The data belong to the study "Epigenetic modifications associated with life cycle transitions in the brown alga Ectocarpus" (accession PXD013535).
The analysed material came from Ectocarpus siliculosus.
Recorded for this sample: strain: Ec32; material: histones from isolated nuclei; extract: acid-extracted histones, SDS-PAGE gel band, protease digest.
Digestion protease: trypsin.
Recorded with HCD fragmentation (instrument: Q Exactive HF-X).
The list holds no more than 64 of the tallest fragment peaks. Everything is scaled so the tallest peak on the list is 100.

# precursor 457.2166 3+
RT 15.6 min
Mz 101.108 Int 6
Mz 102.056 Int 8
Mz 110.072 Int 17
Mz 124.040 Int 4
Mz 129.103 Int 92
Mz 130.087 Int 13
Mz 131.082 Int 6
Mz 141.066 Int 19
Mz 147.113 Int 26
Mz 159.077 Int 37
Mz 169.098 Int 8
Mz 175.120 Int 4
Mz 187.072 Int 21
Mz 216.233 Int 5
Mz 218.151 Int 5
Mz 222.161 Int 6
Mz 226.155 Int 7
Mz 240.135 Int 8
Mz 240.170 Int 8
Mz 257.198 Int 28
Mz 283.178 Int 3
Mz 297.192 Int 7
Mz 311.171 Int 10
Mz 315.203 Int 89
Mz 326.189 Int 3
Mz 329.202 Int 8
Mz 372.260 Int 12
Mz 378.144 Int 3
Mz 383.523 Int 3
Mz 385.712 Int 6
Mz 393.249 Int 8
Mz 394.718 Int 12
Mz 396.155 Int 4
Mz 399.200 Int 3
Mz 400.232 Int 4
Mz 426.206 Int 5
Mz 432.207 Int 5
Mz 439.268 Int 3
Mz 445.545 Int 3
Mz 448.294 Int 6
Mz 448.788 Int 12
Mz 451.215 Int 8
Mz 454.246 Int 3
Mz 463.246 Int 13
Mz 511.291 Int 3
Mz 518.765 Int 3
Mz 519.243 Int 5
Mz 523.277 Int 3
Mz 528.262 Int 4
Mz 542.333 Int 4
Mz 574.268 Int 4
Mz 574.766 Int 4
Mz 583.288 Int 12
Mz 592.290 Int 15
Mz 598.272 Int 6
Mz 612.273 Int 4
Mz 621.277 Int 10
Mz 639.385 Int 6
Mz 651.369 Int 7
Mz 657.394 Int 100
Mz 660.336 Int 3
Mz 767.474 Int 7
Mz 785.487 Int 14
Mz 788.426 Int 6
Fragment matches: 129.10 (y1-H2O), 159.08 (a2), 147.11 (y1), 187.07 (b2), 110.07 (imm H), 592.29 (y10^2), 130.09 (y1-NH3), 463.25 (y8^2), 394.72 (y7^2), 583.29 (y10-H2O^2), 102.06 (imm E), 451.22 (parent-H2O^3), 651.37 (y6), 101.11 (imm K), 788.43 (y7), 396.16 (internal EEH), 612.27 (b11^2), 378.14 (internal EEH-H2O), 518.77 (y9-H2O^2), 326.19 (y6^2)
Ranking: {"GEEEHHGRPGHK": 0.90}
Modified residues: none; Share of listed intensity explained: 40%; Bond coverage: 5 of 11; Source protein: Uncharacterized protein (Esi_0020_0175, D8LI05); Residues: 20-31; Neutral mass: 1368.628 Da; Residues the ladder does not order: G1-E2, G7-H11